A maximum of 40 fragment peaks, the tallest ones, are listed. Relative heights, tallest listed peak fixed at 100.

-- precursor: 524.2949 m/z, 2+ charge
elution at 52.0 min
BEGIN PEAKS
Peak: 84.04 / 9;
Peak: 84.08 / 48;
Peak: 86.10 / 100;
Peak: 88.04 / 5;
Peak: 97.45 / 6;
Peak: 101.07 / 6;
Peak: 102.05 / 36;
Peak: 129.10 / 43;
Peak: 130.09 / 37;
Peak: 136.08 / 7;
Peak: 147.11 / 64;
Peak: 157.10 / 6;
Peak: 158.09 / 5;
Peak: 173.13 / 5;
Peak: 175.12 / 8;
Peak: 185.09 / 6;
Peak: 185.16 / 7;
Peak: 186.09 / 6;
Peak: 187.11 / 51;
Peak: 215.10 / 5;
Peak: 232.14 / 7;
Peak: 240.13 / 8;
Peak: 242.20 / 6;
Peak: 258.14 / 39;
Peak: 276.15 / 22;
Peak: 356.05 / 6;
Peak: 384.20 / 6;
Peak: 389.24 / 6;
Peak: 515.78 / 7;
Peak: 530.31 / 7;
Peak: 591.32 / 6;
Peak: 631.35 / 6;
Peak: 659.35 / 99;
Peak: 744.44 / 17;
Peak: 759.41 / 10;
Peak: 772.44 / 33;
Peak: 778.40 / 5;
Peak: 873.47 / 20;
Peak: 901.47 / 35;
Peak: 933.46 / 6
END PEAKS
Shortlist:
1. RIPYEIEK: very strong, 99%
Modifications: none
Elemental formula: C48H78N12O14
Matched intensity: 80%
Taxon: Chlamydomonas reinhardtii
Measured neutral mass: 1046.575 Da
Interpreted peaks: 147.11 y1, 276.15 y2, 389.24 y3, 778.40 y6, 530.31 b4, 659.35 b5, 772.44 b6, 901.47 b7, 129.10 y1-H2O, 130.09 y1-NH3, 258.14 y2-H2O, 873.47 y7-H2O, 242.20 a2, 631.35 a5, 744.44 a6, 515.78 parent-NH3²⁺, 84.04 imm E-H2O, 84.08 imm K-NH3, 86.10 imm L/I, 102.05 imm E, 136.08 imm Y

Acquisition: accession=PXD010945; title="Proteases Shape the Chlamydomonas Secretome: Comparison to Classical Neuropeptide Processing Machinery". The sample was prepared from Chlamydomonas reinhardtii. The sample: material: soluble secretome of mating gametes; extract: SDS-PAGE gel slice, tryptic digest. The enzyme used for digestion was trypsin. Analysis was carried out on Orbitrap Fusion.